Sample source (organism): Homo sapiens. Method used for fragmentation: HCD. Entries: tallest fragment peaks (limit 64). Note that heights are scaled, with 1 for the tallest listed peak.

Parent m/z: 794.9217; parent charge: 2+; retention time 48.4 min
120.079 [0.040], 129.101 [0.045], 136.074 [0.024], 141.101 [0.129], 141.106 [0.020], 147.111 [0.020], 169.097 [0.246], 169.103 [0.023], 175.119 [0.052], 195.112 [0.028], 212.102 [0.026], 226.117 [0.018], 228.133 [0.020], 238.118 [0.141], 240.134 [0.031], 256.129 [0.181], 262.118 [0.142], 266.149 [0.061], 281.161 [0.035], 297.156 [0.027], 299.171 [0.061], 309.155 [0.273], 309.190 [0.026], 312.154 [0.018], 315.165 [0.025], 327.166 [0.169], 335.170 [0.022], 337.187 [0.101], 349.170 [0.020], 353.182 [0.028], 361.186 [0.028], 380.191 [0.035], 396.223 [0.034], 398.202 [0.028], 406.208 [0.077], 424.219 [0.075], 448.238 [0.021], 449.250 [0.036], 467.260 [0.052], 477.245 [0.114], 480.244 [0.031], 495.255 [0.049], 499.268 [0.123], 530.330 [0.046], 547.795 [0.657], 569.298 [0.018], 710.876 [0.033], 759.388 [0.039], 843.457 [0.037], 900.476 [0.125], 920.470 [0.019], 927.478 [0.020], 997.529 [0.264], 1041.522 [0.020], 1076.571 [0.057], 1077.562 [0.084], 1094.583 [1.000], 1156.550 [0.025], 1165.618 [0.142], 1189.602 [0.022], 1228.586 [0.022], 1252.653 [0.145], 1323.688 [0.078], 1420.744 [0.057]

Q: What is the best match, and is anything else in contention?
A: PAPASAPPGPSEELLR
Confidence: confident, 99%

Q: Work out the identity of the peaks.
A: {"175.12": "y1", "530.33": "y4", "843.46": "y7", "900.48": "y8", "997.53": "y9", "499.27": "y9^2+", "1094.58": "y10", "547.80": "y10^2+", "1165.62": "y11", "1252.65": "y12", "1323.69": "y13", "1420.74": "y14", "710.88": "y14^2+", "169.10": "b2", "266.15": "b3", "337.19": "b4", "424.22": "b5", "495.26": "b6", "1076.57": "y10-H2O", "1077.56": "y10-NH3", "406.21": "b5-H2O", "477.25": "b6-H2O", "141.10": "a2", "309.19": "a4", "396.22": "a5", "467.26": "a6", "195.11": "int(PP)", "238.12": "int(PAS-H2O)", "240.13": "int(APA)", "256.13": "int(PAS)", "327.17": "int(APAS)", "353.18": "int(SAPP)"}